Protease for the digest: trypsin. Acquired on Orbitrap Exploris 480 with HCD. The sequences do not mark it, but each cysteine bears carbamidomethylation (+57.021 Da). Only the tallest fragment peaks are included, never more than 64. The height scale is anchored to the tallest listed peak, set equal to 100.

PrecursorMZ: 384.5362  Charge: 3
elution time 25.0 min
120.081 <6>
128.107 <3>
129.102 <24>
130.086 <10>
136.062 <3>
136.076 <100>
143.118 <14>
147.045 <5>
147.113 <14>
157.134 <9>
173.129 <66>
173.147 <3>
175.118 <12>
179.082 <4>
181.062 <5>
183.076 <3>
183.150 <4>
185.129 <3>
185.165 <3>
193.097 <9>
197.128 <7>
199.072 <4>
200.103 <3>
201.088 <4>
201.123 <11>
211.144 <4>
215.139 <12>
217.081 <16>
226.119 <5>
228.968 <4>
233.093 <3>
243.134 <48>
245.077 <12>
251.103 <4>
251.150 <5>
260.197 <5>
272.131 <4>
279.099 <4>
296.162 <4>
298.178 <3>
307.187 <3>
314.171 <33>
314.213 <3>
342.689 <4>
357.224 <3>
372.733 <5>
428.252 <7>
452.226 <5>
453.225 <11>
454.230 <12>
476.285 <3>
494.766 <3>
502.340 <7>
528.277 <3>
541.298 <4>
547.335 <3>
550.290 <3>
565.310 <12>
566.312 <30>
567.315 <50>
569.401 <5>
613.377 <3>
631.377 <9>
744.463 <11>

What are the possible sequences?
#1 YDELENKLK (0.99)

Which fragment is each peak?
147.113 y1, 260.197 y2, 502.340 y4, 631.377 y5, 744.463 y6, 372.733 y6++, 494.766 y8++, 279.099 b2, 129.102 y1-H2O, 130.086 y1-NH3, 613.377 y5-H2O, 307.187 y5-H2O++, 428.252 y7-H2O++, 251.103 a2, 136.076 immonium Y

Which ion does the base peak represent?
That's immonium Y at m/z 136.076, in other words the immonium ion of tyrosine.

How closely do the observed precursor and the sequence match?
Referenced to the computed m/z of 384.5363, the error is -0.2 ppm.

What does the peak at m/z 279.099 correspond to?
m/z 279.099 is b2: the first 2 residues (YD), charge 1+.